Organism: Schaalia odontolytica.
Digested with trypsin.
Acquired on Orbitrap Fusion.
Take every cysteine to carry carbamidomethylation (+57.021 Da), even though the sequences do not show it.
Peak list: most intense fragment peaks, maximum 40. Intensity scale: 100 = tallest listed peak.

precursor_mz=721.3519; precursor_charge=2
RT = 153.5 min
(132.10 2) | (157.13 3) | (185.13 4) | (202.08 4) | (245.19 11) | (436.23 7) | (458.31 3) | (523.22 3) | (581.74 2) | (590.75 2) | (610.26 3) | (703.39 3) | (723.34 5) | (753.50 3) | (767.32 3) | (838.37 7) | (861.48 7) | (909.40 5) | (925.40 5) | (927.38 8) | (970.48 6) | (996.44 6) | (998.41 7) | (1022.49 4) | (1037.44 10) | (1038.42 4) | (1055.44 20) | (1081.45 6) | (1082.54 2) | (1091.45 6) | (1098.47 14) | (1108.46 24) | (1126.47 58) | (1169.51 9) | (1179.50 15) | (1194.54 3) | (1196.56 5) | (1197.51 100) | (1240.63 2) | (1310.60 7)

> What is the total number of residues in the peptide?
It has 15 residues.

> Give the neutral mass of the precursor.
Subtract 1.00728 from the m/z and multiply the result by 2: 1440.689 Da.

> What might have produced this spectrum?
SNSADLSHDAGAALL
Certainty: near certain

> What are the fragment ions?
132.10: y1, 157.13: internal AL-CO, 185.13: internal AL, 202.08: b2, 245.19: y2, 590.75: b13-NH3^2+, 927.38: b9, 998.41: b10, 1037.44: b11-H2O, 1038.42: b11-NH3, 1055.44: b11, 1082.54: y11, 1098.47: a12, 1108.46: b12-H2O, 1126.47: b12, 1169.51: a13, 1179.50: b13-H2O, 1197.51: b13, 1240.63: y13, 1310.60: b14